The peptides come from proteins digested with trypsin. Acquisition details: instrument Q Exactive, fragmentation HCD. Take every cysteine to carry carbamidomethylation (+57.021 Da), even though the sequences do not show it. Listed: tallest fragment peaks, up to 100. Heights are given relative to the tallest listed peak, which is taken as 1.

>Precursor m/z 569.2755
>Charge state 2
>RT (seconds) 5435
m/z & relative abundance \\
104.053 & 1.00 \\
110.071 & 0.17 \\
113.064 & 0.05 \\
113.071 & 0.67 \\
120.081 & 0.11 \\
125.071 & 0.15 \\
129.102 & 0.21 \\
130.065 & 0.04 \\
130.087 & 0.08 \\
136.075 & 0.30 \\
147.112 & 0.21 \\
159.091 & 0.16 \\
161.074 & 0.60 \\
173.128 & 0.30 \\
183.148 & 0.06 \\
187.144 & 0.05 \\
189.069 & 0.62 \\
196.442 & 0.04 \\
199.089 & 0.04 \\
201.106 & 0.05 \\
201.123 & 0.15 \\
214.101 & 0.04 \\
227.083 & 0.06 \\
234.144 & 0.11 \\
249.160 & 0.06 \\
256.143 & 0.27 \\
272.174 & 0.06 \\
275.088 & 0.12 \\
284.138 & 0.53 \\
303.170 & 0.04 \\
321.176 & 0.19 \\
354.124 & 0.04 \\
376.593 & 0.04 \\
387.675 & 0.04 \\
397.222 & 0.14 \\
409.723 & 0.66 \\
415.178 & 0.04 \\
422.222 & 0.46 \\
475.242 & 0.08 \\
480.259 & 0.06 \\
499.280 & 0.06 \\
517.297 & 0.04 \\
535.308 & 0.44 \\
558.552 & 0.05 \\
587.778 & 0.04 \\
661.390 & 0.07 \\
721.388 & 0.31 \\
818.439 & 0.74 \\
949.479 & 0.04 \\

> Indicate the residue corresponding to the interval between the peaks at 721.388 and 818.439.
It works out to 97.051, which fits proline (P) (residue mass 97.053).

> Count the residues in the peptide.
Peptide length = 10 residues.

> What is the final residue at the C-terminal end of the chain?
Lysine (K).

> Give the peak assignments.
104.053,Imm-M
129.102,y1-H2O
130.087,y1-NH3
147.112,y1
159.091,Imm-W
161.074,a2
189.069,b2
234.144,y2
256.143,int. PW-CO
284.138,int. PW
321.176,y3
397.222,int. PWI
409.723,y7++
415.178,int. MPW
422.222,y4
475.242,y8++
517.297,y5-H2O
535.308,y5
721.388,y6
818.439,y7
949.479,y8

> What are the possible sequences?
GMMPWITSSK
Confidence: confident

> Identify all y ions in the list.
y1, y2, y3, y4, y5, y6, y7 and y8.

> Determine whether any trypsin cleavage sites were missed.
None were missed.

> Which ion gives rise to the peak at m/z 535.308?
It is y5 at m/z 535.308: the last 5 residues (ITSSK), charge 1+.

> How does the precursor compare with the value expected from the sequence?
Compared with the calculated m/z (569.2752), the error amounts to +0.5 ppm.